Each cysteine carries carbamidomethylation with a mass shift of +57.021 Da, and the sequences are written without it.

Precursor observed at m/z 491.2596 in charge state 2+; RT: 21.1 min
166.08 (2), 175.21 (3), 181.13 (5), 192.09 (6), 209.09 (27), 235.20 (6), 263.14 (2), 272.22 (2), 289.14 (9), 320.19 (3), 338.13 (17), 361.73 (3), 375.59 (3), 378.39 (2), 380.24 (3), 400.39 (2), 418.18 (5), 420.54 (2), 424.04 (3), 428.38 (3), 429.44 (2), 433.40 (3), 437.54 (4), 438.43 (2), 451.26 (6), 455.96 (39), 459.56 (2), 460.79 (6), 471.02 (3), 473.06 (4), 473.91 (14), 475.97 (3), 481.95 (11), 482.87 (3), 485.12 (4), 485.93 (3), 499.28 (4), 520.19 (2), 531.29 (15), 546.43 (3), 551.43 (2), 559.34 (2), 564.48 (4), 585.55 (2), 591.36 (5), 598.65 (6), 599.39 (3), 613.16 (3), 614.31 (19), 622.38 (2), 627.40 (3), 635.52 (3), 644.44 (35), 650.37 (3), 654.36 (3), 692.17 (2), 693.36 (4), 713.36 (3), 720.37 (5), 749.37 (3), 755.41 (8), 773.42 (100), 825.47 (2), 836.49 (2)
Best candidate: AHEIIENR - 75%; alternatively AHELLENR - 20%
Peaks accounted for, assuming the first: 175.21 [y1]; 181.13 [a2]; 209.09 [b2]; 289.14 [y2]; 320.19 [b3-H2O]; 338.13 [b3]; 418.18 [y3]; 451.26 [b4]; 455.96 [y7++]; 531.29 [y4]; 644.44 [y5]; 693.36 [b6]; 755.41 [y6-H2O]; 773.42 [y6]

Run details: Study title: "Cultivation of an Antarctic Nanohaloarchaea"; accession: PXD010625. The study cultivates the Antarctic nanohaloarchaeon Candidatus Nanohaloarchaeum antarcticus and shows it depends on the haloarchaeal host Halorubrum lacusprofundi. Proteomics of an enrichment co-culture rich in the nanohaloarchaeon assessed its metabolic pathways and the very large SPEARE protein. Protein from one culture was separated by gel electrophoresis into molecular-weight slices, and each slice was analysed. Conditions of this sample: run type: fraction series; organism: Candidatus Nanohaloarchaeum antarcticus with Halorubrum lacusprofundi (enrichment co-culture); material: cells (whole cell protein extract); extract: SDS-PAGE gel slice, in-gel trypsin digest; fraction: gel slice below 52 kDa. Digested with trypsin. Analysis was carried out on Orbitrap Fusion Lumos. Expect fragment mass errors of up to 0.5 m/z.